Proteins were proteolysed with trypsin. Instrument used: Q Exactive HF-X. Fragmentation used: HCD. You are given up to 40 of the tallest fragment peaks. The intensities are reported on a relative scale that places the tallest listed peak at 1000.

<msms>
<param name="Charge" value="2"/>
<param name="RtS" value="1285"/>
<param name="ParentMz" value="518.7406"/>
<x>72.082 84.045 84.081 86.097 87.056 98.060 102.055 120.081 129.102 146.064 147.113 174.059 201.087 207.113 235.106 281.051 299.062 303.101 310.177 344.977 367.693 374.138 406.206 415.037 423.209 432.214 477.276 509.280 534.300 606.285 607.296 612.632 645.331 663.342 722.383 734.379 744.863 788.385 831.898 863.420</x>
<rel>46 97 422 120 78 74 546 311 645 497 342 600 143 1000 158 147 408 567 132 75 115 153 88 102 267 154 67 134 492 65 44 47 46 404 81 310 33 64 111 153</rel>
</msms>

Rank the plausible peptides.
[Acetyl]-MEAEGSSRK (confident, 99%)

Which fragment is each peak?
- 147.113: y1
- 477.276: y4
- 534.300: y5
- 663.342: y6
- 734.379: y7
- 367.693: y7 2+
- 863.420: y8
- 432.214: y8 2+
- 174.059: b1
- 303.101: b2
- 374.138: b3
- 129.102: y1-H2O
- 645.331: y6-H2O
- 423.209: y8-H2O 2+
- 146.064: a1
- 201.087: internal EA
- 84.045: imm(E-H2O)
- 84.081: imm(K-NH3)
- 102.055: imm(E)

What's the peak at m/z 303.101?
What appears at m/z 303.101 is b2, namely the first 2 residues (ME), charge 1+.

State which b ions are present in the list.
b1, b2 and b3.